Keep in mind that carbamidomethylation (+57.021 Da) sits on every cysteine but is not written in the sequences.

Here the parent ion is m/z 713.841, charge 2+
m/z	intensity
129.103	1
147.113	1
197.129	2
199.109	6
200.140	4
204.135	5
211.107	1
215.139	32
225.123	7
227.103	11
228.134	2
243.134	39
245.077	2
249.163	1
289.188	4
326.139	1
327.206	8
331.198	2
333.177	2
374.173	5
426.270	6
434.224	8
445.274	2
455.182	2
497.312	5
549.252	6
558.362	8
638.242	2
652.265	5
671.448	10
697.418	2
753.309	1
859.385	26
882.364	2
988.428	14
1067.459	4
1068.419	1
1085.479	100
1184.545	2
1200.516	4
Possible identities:
  ELVPEFYDTEGK [very strong, 99%]
Bonds covered: 9 of 11
Observed mass: 1425.667 Da
Peaks accounted for:
mz,ion
129.103,y1-H2O
147.113,y1
197.129,int. VP
199.109,int. PE-CO
204.135,y2
215.139,a2
225.123,b2-H2O
227.103,int. PE
243.134,b2
333.177,y3
374.173,int. PEF
434.224,y4
549.252,y5
652.265,int. PEFYD
753.309,int. PEFYDT
859.385,y7
988.428,y8
1067.459,y9-H2O
1085.479,y9
1184.545,y10

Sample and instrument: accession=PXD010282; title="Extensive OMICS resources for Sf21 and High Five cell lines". The study's record names Spodoptera frugiperda and Trichoplusia ni. Sample details: strain: High Five; material: cells; extract: tryptic peptides, high pH reversed-phase prefractionated; method: MaxQuant Andromeda peak list, HCD FTMS. Protein digestion was performed with trypsin. Where isotope peaks gave a fragment's charge, it was converted to its singly charged m/z.